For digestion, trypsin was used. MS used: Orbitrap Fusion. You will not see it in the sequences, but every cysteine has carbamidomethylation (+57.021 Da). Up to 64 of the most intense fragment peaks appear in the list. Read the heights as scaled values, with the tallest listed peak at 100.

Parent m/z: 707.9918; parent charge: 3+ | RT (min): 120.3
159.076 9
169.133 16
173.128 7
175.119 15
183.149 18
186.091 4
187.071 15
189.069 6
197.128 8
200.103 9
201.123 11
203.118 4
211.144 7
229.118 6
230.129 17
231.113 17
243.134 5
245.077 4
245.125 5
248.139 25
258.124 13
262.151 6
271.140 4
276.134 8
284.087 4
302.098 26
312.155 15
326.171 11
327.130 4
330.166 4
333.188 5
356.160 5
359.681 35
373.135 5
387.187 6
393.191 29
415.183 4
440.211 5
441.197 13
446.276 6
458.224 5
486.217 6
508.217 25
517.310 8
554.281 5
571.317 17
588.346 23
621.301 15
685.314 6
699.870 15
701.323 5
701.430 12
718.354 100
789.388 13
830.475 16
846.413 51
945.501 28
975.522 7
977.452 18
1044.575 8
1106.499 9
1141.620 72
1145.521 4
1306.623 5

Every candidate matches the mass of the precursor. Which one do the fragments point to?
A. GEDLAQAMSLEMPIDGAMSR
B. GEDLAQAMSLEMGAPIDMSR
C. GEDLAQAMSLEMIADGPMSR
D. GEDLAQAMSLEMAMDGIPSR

Select B (GEDLAQAMSLEMGAPIDMSR).

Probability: 99%
Labelled peaks: 718.35 (y6); 846.41 (y8); 359.68 (y6^2); 393.19 (y3); 302.10 (b3); 508.22 (y4); 977.45 (y9); 183.15 (internal-PI-CO); 621.30 (y5); 187.07 (b2); 175.12 (y1); 312.16 (internal-SLE-H2O); 789.39 (y7); 201.12 (internal-SL); 326.17 (internal-PID); 159.08 (a2); 200.10 (internal-AQ); 1106.50 (y10); 173.13 (internal-SL-CO); 211.14 (internal-PI); 685.31 (b7); 189.07 (internal-MG); 229.12 (internal-DL); 486.22 (b5); 262.15 (y2); 387.19 (a4); 701.32 (y6-NH3); 245.13 (y2-NH3); 1306.62 (y12); 458.22 (a5); 243.13 (internal-LE); 415.18 (b4); 284.09 (b3-H2O); 330.17 (internal-SLE); 1145.52 (b11); 245.08 (internal-ED); 271.14 (internal-AQA)